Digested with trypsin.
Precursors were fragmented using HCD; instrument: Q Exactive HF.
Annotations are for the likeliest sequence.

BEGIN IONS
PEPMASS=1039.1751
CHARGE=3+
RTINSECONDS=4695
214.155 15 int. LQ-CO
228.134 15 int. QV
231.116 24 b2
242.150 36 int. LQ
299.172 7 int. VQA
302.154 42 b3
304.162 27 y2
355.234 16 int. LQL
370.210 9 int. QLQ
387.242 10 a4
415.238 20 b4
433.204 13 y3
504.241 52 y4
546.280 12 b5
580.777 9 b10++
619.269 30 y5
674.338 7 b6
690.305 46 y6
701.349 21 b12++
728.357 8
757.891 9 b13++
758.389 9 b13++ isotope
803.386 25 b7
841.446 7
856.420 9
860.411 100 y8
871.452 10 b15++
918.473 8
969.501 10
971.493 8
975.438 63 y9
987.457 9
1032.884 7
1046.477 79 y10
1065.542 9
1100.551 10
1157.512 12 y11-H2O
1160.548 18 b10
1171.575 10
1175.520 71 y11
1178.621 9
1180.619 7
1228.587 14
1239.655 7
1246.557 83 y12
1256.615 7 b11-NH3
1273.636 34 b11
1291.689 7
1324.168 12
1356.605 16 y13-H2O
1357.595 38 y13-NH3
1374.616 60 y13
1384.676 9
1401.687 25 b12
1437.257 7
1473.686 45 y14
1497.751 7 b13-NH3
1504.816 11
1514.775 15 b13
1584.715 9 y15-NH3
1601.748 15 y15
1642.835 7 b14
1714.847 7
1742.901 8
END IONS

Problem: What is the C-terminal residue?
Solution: The residue is arginine (R).

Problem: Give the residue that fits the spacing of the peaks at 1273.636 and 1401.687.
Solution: Difference 128.051, in line with glutamine (Q) (residue mass 128.059).

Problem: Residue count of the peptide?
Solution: Number of residues: 28.

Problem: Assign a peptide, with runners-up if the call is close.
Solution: MVALMQEKNDLQLQVQAEADGLADAEER (very high)

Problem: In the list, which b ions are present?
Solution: b2, b3, b4, b5, b6, b7, b10, b11, b12, b13, b14 and b15.